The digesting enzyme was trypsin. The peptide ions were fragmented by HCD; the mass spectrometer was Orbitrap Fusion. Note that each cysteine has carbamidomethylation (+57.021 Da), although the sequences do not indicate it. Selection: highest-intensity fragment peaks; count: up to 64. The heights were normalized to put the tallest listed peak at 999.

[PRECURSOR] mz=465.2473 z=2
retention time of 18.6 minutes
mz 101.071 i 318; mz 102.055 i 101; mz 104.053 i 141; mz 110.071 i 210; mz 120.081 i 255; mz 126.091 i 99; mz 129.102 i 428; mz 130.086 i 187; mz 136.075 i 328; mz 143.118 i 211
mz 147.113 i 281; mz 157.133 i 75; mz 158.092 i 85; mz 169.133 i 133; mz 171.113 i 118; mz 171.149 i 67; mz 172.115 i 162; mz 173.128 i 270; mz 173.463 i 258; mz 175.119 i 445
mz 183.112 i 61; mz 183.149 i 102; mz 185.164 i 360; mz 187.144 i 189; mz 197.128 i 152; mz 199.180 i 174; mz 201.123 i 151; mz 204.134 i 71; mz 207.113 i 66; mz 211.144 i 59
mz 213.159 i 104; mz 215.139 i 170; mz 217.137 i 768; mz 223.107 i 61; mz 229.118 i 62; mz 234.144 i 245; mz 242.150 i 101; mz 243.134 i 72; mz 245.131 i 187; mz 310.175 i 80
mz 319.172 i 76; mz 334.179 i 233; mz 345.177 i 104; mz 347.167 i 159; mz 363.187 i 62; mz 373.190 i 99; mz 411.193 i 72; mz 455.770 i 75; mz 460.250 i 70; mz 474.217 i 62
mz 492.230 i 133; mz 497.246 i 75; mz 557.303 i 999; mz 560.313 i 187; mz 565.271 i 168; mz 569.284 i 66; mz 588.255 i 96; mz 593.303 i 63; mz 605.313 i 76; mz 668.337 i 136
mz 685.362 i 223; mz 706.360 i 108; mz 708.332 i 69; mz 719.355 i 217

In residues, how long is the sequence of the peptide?
A total of 8 residues.

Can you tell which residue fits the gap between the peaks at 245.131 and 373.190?
The gap comes to 128.059. The residue that fits is glutamine (Q), residue mass 128.059.

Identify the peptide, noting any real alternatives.
MLQPIGDR
Match confidence: 0.98

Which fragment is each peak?
y1 +R at 175.119; y3 +GD at 347.167; y4 +I at 460.250; y5 +P at 557.303; y6 +Q at 685.362; b2 +ML at 245.131; b3 +Q at 373.190; y1-NH3 at 158.092; y6-NH3 at 668.337; y6-H2O++ at 334.179; a2 at 217.137; Imm-Q at 101.071; Imm-M at 104.053

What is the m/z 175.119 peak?
What appears at m/z 175.119 is y1, namely the last residue (R), charge 1+.